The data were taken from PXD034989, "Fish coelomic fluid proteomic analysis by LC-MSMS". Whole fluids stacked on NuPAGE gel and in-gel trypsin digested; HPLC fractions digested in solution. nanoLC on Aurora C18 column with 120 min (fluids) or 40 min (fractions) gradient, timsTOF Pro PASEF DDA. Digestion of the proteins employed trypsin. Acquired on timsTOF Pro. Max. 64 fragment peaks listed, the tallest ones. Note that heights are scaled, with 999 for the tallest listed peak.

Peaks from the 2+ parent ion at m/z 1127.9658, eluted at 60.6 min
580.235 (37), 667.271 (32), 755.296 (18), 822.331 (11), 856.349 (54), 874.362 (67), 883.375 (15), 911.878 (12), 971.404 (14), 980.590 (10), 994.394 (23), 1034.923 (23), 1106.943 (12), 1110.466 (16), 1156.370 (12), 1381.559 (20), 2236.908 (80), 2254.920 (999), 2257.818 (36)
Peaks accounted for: 580.235 = y5, 667.271 = y6, 1381.559 = y11, 883.375 = y14++, 911.878 = y15++, 874.362 = b8, 971.404 = b9, 755.296 = b7-H2O, 856.349 = b8-H2O, 2254.920 = precursor
Candidate: TSEDGPWTPYQYYSGSC[Carbamidomethyl]EK
Certainty: 90%
Calculated mass: 2253.9161 Da | Intensity explained: 85% | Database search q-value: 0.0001 | Observed mass: 2253.917 Da